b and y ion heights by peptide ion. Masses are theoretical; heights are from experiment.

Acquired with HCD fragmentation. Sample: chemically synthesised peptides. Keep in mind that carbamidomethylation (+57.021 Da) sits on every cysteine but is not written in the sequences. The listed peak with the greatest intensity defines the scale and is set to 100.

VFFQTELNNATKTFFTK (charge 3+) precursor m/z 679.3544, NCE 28
147.113 7 y1
247.144 63 b2
248.160 11 y2
394.213 7 b3
395.229 10 y3
522.271 2 b4
529.287 2 y9++
542.297 10 y4
586.309 11 y10++
623.319 2 b5
642.851 18 y11++
643.345 24 y5
707.372 22 y12++
757.896 90 y13++
771.440 5 y6
821.925 38 y14++
872.488 12 y7
895.460 100 y15++
943.525 8 y8
968.994 16 y16++
1057.568 8 y9
1171.611 13 y10
1284.695 7 y11
1413.737 3 y12
1514.785 6 y13

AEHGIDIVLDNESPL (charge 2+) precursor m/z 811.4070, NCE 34
229.155 100 y2
316.187 9 y3
338.146 6 b3
395.167 8 b4
508.251 7 b5
623.278 18 b6
736.362 17 b7
835.431 16 b8
948.515 4 b9
1063.542 4 b10
1177.585 2 b11
1306.627 2 b12
1393.659 3 b13

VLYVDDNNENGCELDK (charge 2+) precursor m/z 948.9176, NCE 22
147.113 7 y1
213.160 28 b2
262.140 19 y2
375.224 12 y3
376.223 50 b3
475.292 21 b4
504.266 11 y4
590.318 10 b5
664.297 5 y5
705.345 6 b6
711.776 3 y12++
721.319 17 y6
761.310 19 y13++
819.388 4 b7
835.361 21 y7
842.841 100 y14++
899.383 11 y15++
933.431 5 b8
964.404 13 y8
1062.474 7 b9
1078.447 12 y9
1176.517 4 b10
1192.490 12 y10
1233.538 2 b11
1307.517 19 y11
1393.569 2 b12
1422.544 53 y12
1521.612 24 y13
1522.611 13 b13
1635.696 4 b14
1684.676 11 y14
1750.722 3 b15

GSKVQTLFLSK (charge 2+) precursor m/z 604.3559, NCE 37
145.061 7 b2
147.113 35 y1
234.145 100 y2
273.156 22 b3
301.169 1 b6++
347.229 44 y3
357.711 1 b7++
372.224 53 b4
494.297 45 y4
500.283 9 b5
532.329 11 y9++
575.845 3 y10++
601.330 8 b6
607.381 19 y5
708.429 32 y6
714.414 10 b7
836.488 42 y7
861.483 10 b8
935.556 37 y8
974.567 3 b9
1063.651 3 y9

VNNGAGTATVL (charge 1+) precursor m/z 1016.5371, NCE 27
214.119 18 b2
328.162 18 b3
385.183 26 b4
456.220 49 b5
513.242 21 b6
561.324 18 y6
614.289 44 b7
685.326 74 b8
689.383 18 y8
786.374 95 b9
803.426 36 y9
885.442 100 b10

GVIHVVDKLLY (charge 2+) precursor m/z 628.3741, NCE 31
182.081 33 y1
295.165 62 y2
407.240 73 b4
408.249 11 y3
424.753 26 b8++
481.295 92 b9++
493.787 100 y8++
506.309 87 b5
537.837 64 b10++
550.329 22 y9++
605.377 47 b6
720.404 42 b7
750.440 29 y6
848.499 56 b8
849.508 37 y7
961.583 59 b9
986.567 29 y8

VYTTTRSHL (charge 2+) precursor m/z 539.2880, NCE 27
263.139 27 b2
364.187 6 b3
408.222 27 y7++
465.234 3 b4
473.741 24 b8++
489.754 33 y8++
613.342 9 y5
714.389 21 y6
809.415 3 b7
815.437 100 y7
946.474 3 b8
978.500 15 y8

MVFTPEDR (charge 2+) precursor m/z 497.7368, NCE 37
175.119 47 y1
231.116 35 b2
258.624 17 y4++
290.146 29 y2
378.185 4 b3
419.188 8 y3
516.241 69 y4
617.289 30 y5
764.357 100 y6
863.426 14 y7